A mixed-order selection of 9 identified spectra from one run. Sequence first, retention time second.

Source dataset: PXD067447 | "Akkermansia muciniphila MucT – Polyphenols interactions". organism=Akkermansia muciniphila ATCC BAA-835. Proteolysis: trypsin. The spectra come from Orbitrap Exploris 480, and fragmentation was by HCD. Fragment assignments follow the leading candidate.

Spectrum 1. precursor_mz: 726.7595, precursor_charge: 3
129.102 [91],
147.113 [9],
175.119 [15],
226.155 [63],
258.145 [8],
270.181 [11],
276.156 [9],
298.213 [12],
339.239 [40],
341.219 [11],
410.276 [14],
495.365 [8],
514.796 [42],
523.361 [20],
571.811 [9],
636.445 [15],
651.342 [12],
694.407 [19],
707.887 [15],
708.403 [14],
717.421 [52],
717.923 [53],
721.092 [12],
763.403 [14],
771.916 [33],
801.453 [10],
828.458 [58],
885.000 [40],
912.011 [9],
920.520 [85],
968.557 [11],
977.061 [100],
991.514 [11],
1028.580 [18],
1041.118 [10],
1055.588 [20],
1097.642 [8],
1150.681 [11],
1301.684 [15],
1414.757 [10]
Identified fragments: y1 +K = 147.11, y2 +E = 276.16, y7 = 801.45, y9 +AR = 1028.58, y9^2+ = 514.80, y12 +SAD = 1301.68, y12^2+ = 651.34, y13 +L = 1414.76, y13^2+ = 707.89, y14^2+ +Q = 771.92, y15^2+ +I = 828.46, y16^2+ +L = 885.00, y17^2+ +A = 920.52, y18^2+ +I = 977.06, y19^2+ +K = 1041.12, y19^3+ = 694.41, b2 +PK = 226.16, b3 +I = 339.24, b4 +A = 410.28, b5 +L = 523.36, b6 +I = 636.45, b11 = 1150.68, y1-H2O = 129.10, y2-H2O = 258.15, y14-NH3^2+ = 763.40, y17-NH3^2+ = 912.01, a5 = 495.37, internal-IAL = 298.21
Leading candidate: PKIALIQLSADARPSVNKEK (confidence 99%)
Recorded at 23.7 min

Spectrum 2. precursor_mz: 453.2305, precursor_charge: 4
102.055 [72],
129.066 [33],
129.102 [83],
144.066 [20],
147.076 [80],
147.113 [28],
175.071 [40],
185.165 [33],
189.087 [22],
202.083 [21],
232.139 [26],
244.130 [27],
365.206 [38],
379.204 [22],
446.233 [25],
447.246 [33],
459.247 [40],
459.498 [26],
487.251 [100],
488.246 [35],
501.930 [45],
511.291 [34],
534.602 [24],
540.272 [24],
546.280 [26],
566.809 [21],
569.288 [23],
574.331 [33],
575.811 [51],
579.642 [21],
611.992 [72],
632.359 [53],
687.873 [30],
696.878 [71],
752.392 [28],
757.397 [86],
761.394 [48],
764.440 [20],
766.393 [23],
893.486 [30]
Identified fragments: y1 +K = 147.11, y6 = 764.44, y7 +E = 893.49, y7^2+ = 447.25, y8^2+ +K = 511.29, y9^2+ +E = 575.81, y10^2+ +L = 632.36, y11^2+ +E = 696.88, y12^2+ +E = 761.39, b2 +SS = 175.07, y1-H2O = 129.10, y9-H2O^2+ = 566.81, y11-H2O^2+ = 687.87, y12-H2O^2+ = 752.39, a2 = 147.08, E immonium = 102.06
Leading candidate: SSNEELEKELNRYAK (confidence 99%)
Recorded at 24.2 min

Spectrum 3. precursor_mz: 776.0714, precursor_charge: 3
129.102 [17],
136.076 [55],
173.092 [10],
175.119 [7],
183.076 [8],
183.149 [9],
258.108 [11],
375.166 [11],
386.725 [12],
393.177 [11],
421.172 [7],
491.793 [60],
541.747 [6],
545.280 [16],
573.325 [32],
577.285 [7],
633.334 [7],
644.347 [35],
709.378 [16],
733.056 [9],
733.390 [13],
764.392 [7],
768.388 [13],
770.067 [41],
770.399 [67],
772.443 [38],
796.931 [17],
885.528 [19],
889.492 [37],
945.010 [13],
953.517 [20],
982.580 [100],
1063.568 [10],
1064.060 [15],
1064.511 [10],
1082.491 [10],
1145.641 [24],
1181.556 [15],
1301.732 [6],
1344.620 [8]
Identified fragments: y1 +R = 175.12, y4 +NQQ = 545.28, y5 +V = 644.35, y6 +K = 772.44, y6^2+ = 386.73, y7 +I = 885.53, y8 +P = 982.58, y8^2+ = 491.79, y9 +Y = 1145.64, y9^2+ = 573.33, y11 +GV = 1301.73, y13^2+ +YQ = 796.93, y15^2+ +GK = 889.49, y16^2+ +Q = 953.52, y18^2+ +GY = 1063.57, y18^3+ = 709.38, y19^3+ +A = 733.06, b3 +EAG = 258.11, b4 +Y = 421.17, b10 = 1082.49, b10^2+ = 541.75, b11 +V = 1181.56, b12 +Y = 1344.62, y16-NH3^2+ = 945.01, b2-H2O = 183.08, a2 = 173.09, a4 = 393.18, parent-H2O^3+ = 770.07, parent-NH3^3+ = 770.40, Y immonium = 136.08, y19^3+ isotope = 733.39, y18^2+ isotope = 1064.06
Leading candidate: EAGYQGKYQGVYPIKVNQQR (confidence 99%)
Recorded at 20.8 min

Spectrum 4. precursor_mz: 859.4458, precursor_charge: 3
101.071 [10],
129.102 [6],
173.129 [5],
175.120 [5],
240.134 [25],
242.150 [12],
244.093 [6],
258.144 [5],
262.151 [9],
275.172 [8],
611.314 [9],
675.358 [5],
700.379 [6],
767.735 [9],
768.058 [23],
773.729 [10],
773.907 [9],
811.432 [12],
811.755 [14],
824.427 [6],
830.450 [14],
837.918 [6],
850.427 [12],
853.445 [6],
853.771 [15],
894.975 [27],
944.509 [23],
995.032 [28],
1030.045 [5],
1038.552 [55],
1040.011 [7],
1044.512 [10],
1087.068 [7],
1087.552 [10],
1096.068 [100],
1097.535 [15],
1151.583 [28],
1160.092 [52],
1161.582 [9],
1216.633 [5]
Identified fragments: y1 +R = 175.12, y2 +S = 262.15, y5 +YVS = 611.31, y7 +NV = 824.43, y9 +GY = 1044.51, y12^2+ +RKA = 700.38, y13^2+ +F = 773.91, y14^2+ +L = 830.45, y15^2+ +E = 894.98, y16^2+ +V = 944.51, y17^2+ +T = 995.03, y18^2+ +S = 1038.55, y19^2+ +D = 1096.07, y20^2+ +Q = 1160.09, y20^3+ = 773.73, y21^2+ +L = 1216.63, b3 +GSL = 258.14, y10-H2O = 1097.54, y18-NH3^2+ = 1030.05, y19-H2O^2+ = 1087.07, y19-NH3^2+ = 1087.55, y20-NH3^2+ = 1151.58, b3-H2O = 240.13, parent-H2O^3+ = 853.45, parent-NH3^3+ = 853.77, internal-LQ = 242.15, internal-QD = 244.09, Q immonium = 101.07
Leading candidate: GSLQDSTVELFRKAGYNVYVSSR (confidence 99%)
Recorded at 36.9 min

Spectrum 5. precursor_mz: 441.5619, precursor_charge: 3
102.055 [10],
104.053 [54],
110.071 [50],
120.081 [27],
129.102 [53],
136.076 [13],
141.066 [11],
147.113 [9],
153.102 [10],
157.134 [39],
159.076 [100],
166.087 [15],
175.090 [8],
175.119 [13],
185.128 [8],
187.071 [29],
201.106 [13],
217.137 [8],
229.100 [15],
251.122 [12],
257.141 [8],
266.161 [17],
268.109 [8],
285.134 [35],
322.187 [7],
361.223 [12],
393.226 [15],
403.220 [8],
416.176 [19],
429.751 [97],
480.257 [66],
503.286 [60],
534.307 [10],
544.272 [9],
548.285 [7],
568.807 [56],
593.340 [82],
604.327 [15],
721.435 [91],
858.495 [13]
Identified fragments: y1 +R = 175.12, y2 +F = 322.19, y3 +A = 393.23, y4 +S = 480.26, y5 +L = 593.34, y6 +K = 721.44, y6^2+ = 361.22, y7 +H = 858.50, y7^2+ = 429.75, y8^2+ +F = 503.29, y9^2+ +M = 568.81, y10^2+ +A = 604.33, y10^3+ = 403.22, b2 +DA = 187.07, a2 = 159.08, internal-FH-CO = 257.14, internal-HK = 266.16, internal-FH = 285.13, internal-MFH = 416.18, internal-MFHK = 544.27, M immonium = 104.05, H immonium = 110.07, F immonium = 120.08
Leading candidate: DAMFHKLSAFR (confidence 99%)
Recorded at 25.7 min

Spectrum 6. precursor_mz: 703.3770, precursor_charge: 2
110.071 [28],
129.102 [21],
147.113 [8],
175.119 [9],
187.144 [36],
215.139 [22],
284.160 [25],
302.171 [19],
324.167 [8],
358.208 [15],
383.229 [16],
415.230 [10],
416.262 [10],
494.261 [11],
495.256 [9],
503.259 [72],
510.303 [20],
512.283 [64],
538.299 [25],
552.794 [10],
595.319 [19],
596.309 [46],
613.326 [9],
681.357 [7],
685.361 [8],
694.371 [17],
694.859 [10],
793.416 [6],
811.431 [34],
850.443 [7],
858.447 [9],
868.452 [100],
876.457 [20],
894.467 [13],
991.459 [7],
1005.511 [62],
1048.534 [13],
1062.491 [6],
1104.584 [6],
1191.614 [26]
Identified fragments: y1 +K = 147.11, y3 +PN = 358.21, y4 +G = 415.23, y5 +P = 512.28, y6 +T = 613.33, y8 +PT = 811.43, y9 +G = 868.45, y10 +H = 1005.51, y10^2+ = 503.26, y11 +V = 1104.58, y11^2+ = 552.79, y12 +S = 1191.61, y12^2+ = 596.31, b2 +TI = 215.14, b3 +S = 302.17, b5 +VH = 538.30, b6 +G = 595.32, b8 +PT = 793.42, b9 +T = 894.47, b11 +PG = 1048.53, y1-H2O = 129.10, y5-NH3 = 495.26, y9-H2O = 850.44, b3-H2O = 284.16, b4-H2O = 383.23, b9-H2O = 876.46, a2 = 187.14, a5 = 510.30, parent-H2O^2+ = 694.37, parent-NH3^2+ = 694.86, internal-SVH = 324.17, H immonium = 110.07
Leading candidate: TISVHGPTTPGPNK (confidence 99%)
Recorded at 12.5 min

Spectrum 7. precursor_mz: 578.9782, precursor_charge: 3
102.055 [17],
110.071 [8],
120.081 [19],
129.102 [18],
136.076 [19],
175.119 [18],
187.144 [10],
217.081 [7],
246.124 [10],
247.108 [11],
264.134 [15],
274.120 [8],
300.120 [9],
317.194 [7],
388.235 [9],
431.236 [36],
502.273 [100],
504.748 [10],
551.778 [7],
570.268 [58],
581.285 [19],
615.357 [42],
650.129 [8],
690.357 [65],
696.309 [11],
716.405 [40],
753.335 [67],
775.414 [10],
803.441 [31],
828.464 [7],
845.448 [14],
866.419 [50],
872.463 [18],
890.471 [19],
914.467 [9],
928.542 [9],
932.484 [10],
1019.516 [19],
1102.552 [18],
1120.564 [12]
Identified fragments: y1 +R = 175.12, y3 +AA = 317.19, y4 +N = 431.24, y5 +A = 502.27, y6 +L = 615.36, y7 +T = 716.41, y8 +E = 845.45, y9 +S = 932.48, b6 = 690.36, b7 +I = 803.44, b8 +S = 890.47, b9 +E = 1019.52, b10 +T = 1120.56, y9-H2O = 914.47, b8-H2O = 872.46, b10-H2O = 1102.55, b10-H2O^2+ = 551.78, internal-TD = 217.08, E immonium = 102.06, F immonium = 120.08
Leading candidate: FLRGTDISETLANAAR (confidence 99%)
Probably mixed in: QYLGDQFRM (2+), giving y4 = 581.29, y5 = 696.31, y6 = 753.34, y7 = 866.42
Recorded at 29.7 min

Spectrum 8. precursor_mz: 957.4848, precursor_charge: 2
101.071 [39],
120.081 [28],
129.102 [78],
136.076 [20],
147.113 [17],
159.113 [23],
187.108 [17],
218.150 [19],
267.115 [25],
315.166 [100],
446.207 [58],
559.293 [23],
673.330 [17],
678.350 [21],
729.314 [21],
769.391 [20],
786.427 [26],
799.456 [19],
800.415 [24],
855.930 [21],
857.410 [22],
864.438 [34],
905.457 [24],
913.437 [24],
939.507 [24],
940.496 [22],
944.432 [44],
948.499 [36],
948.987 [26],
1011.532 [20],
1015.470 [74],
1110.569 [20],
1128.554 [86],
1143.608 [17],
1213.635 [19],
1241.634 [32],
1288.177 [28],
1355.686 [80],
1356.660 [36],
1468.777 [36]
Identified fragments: y1 +K = 147.11, y2 +A = 218.15, y7 = 729.31, y8 +K = 857.41, y9 +S = 944.43, y10 +A = 1015.47, y11 +L = 1128.55, y12 +I = 1241.63, y13 +N = 1355.69, y13^2+ = 678.35, y14 +I = 1468.78, y15^2+ +M = 800.42, y16^2+ +Q = 864.44, b2 +SV = 187.11, b3 +Q = 315.17, b4 +M = 446.21, b5 +I = 559.29, b6 +N = 673.33, b7 +I = 786.43, y1-H2O = 129.10, y16-NH3^2+ = 855.93, y17-NH3^2+ = 905.46, b7-NH3 = 769.39, a2 = 159.11, parent-NH3^2+ = 948.99, Q immonium = 101.07, Y immonium = 136.08
Leading candidate: SVQMINILASKGYMGCAK (confidence 99%)
Recorded at 34.4 min

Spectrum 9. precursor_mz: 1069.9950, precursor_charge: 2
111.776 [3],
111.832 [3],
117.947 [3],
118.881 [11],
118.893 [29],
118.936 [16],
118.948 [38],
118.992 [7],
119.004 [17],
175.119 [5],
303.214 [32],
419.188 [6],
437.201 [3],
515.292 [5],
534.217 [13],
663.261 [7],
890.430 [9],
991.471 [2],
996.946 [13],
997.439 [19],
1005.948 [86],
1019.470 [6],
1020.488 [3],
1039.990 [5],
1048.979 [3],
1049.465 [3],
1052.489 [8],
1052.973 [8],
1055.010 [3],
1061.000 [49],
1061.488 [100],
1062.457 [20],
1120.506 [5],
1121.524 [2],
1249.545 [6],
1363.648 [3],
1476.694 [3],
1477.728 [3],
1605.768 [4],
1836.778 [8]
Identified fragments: y2 +RK = 303.21, y4 +PD = 515.29, y8 = 890.43, y9 +E = 1019.47, y12 +SKE = 1363.65, y14 +EL = 1605.77, b3 +MMR = 419.19, b4 +D = 534.22, b5 +E = 663.26, b8 +LSK = 991.47, b9 +E = 1120.51, b10 +E = 1249.55, b16 = 1836.78, b17^2+ +R = 996.95, parent-H2O^2+ = 1061.00, parent-NH3^2+ = 1061.49, b17^2+ isotope = 997.44
Leading candidate: MMRDELSKEESSSNPDRK (confidence 99%)
Recorded at 10.7 min